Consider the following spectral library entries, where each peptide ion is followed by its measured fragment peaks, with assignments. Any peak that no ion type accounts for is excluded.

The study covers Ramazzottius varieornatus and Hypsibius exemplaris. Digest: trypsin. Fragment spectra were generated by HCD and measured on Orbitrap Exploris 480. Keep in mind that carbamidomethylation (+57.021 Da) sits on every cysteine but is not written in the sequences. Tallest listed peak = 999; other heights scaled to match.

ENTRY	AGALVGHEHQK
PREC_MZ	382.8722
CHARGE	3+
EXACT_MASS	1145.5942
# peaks
> 129.066  600 "b2"
> 129.102  249 "y1-H2O"
> 130.087  88 "y1-NH3"
> 147.113  195 "y1"
> 157.133  335 "int AL-CO"
> 185.129  194 "int AL"
> 200.104  190 "b3"
> 242.150  500 "int GAL"
> 257.161  186 "y2-H2O"
> 258.145  151 "y2-NH3"
> 275.172  112 "y2"
> 339.670  135 "y5(2+)"
> 368.181  409 "y6(2+)"
> 409.203  87 "y7-NH3(2+)"
> 412.230  242 "y3"
> 417.715  442 "y7(2+)"
> 461.189  110 "int GHEH"
> 474.257  352 "y8(2+)"
> 509.775  219 "y9(2+)"
> 538.287  426 "y10(2+)"
> 541.277  135 "y4"
> 678.330  172 "y5"
> 718.334  90 "y6-NH3"
> 735.354  999 "y6"
> 834.421  443 "y7"
END
Assignment confidence: 99%

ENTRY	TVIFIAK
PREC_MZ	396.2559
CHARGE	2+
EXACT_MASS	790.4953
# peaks
> 84.081  22 "immonium K-NH3"
> 86.096  133 "immonium L/I"
> 120.080  36 "immonium F"
> 129.102  83 "y1-H2O"
> 130.086  19 "y1-NH3"
> 147.113  62 "y1"
> 173.128  999 "a2"
> 183.112  18 "b2-H2O"
> 185.130  14 "int IA"
> 200.139  36 "y2-H2O"
> 201.124  207 "b2"
> 218.150  205 "y2"
> 233.165  98 "int IF-CO"
> 261.160  233 "int IF"
> 296.196  12 "y5(2+)"
> 314.209  13 "b3"
> 331.234  142 "y3"
> 332.196  18 "int FIA"
> 360.230  14 "int VIF"
> 374.243  76 "int IFI"
> 445.281  23 "int IFIA"
> 478.303  151 "y4"
> 591.387  363 "y5"
> 690.455  28 "y6"
END
Assignment confidence: 99%